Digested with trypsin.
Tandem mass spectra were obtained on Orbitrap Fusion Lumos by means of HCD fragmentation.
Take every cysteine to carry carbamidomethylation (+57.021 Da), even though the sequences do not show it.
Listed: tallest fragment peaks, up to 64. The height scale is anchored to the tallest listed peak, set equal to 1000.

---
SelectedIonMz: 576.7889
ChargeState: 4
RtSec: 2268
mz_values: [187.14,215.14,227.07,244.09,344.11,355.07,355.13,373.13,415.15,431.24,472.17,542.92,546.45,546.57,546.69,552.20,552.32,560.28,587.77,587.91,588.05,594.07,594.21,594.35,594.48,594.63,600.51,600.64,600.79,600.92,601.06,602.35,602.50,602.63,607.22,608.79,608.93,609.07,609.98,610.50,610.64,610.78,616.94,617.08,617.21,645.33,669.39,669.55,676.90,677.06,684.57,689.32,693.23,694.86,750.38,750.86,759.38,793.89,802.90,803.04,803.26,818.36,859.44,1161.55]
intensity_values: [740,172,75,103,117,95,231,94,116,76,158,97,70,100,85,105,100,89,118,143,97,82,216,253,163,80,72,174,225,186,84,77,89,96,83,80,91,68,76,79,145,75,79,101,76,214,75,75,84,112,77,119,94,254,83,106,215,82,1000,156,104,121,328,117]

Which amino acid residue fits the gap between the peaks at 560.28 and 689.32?
The gap amounts to 129.04; the matching residue is glutamate (E) at residue mass 129.04.

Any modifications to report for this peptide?
Yes. Modification(s): a diglycine remnant of ubiquitin on K12.

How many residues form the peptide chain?
18 residues.

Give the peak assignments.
{"431.24": "y3", "560.28": "y4", "689.32": "y5", "818.36": "y6", "1161.55": "y8", "645.33": "y9 2+", "694.86": "y10 2+", "759.38": "y11 2+", "802.90": "y12 2+", "859.44": "y13 2+", "215.14": "b2", "750.38": "y11-H2O 2+", "750.86": "y11-NH3 2+", "793.89": "y12-H2O 2+", "187.14": "a2", "244.09": "int. DQ", "355.13": "int. EDQ-H2O", "373.13": "int. EDQ"}

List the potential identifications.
{"TLEDQLSEVKTK(gg)EEEQQR": "85%", "TLEDQLSEVK(gg)TKEEEQQR": "15%"}
These differ only in where the modification sits.

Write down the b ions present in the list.
b2.